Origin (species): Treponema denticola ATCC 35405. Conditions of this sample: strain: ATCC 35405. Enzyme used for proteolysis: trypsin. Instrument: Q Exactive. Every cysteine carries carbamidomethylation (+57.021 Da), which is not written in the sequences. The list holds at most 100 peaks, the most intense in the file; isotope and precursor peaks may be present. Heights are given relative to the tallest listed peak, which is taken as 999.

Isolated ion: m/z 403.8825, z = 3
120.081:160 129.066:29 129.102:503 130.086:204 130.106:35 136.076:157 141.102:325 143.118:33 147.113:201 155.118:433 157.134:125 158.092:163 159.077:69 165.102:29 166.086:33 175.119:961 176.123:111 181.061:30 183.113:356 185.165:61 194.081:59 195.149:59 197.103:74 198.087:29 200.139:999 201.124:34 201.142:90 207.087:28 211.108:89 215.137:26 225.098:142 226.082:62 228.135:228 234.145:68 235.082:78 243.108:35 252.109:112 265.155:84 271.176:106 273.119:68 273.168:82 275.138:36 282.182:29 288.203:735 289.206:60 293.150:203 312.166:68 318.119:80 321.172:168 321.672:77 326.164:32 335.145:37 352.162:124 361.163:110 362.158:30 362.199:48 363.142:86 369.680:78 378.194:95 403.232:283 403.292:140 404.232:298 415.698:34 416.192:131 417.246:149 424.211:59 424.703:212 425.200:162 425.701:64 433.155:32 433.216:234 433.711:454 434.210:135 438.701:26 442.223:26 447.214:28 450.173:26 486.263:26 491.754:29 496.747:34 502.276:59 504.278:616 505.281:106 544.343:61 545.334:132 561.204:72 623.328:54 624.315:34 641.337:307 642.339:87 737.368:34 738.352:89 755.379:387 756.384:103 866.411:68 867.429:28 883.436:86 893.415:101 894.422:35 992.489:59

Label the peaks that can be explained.
175.12 -> y1, 288.20 -> y2, 417.25 -> y3, 504.28 -> y4, 641.34 -> y5, 321.17 -> y5++, 755.38 -> y6, 378.19 -> y6++, 883.44 -> y7, 442.22 -> y7++, 491.75 -> y8++, 228.14 -> b2, 158.09 -> y1-NH3, 271.18 -> y2-NH3, 486.26 -> y4-H2O, 623.33 -> y5-H2O, 624.32 -> y5-NH3, 312.17 -> y5-H2O++, 737.37 -> y6-H2O, 738.35 -> y6-NH3, 369.68 -> y6-NH3++, 866.41 -> y7-NH3, 433.22 -> y7-H2O++, 433.71 -> y7-NH3++, 211.11 -> b2-NH3, 200.14 -> a2, 197.10 -> int(HS-CO), 207.09 -> int(HS-H2O), 225.10 -> int(HS), 243.11 -> int(QN), 252.11 -> int(NH), 176.12 -> y1 isotope, 201.14 -> a2 isotope, 289.21 -> y2 isotope, 321.67 -> y5++ isotope, 434.21 -> y7-NH3++ isotope, 505.28 -> y4 isotope, 642.34 -> y5 isotope, 756.38 -> y6 isotope

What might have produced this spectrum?
NIVQNHSELR
Estimated probability: 99%

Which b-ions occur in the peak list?
b2.